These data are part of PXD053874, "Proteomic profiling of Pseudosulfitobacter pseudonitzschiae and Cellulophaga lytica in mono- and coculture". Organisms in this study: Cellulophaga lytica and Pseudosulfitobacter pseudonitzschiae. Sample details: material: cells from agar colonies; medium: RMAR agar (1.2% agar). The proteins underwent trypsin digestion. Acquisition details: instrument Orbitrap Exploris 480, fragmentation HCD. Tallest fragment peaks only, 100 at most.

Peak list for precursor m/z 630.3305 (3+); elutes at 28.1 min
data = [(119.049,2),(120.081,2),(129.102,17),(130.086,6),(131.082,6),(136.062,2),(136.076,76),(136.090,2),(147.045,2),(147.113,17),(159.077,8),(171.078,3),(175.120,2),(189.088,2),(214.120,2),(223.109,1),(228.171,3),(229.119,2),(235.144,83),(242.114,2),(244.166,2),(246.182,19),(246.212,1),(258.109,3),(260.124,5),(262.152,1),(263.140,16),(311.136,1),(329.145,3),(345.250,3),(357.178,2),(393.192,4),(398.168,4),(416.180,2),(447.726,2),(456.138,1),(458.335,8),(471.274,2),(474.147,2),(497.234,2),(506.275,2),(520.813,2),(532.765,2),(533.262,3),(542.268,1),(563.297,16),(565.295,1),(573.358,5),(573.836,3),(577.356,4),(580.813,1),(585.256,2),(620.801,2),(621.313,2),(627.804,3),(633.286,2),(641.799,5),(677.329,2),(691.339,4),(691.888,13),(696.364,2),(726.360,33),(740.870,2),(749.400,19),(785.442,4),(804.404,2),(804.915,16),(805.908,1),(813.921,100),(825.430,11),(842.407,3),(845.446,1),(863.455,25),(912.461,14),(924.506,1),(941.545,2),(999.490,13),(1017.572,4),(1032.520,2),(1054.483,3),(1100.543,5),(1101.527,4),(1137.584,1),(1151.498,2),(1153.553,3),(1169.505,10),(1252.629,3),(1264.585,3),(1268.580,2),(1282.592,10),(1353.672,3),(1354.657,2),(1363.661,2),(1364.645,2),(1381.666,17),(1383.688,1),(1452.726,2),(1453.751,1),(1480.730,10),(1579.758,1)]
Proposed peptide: YVEDNDIVRPDDLVVK
How sure: 99%
Mods: none
Calculated monoisotopic mass: 1887.9578 Da
Bonds covered: 13 of 15
Measured neutral mass: 1887.970 Da
Order not shown by the fragments: N5-D6, P10-D11
Labelled peaks: y1-H2O = 129.102, y1-NH3 = 130.086, imm. Y = 136.076, y1 = 147.113, y2-H2O = 228.171, int. VE = 229.119, a2 = 235.144, y2 = 246.182, b2 = 263.140, y3 = 345.250, y4 = 458.335, y8²⁺ = 471.274, int. EDND = 474.147, y9²⁺ = 520.813, y5 = 573.358, y10²⁺ = 577.356, y12²⁺ = 691.888, y13²⁺ = 749.400, y7 = 785.442, y14-H2O²⁺ = 804.915, y14²⁺ = 813.921, y15²⁺ = 863.455, y8 = 941.545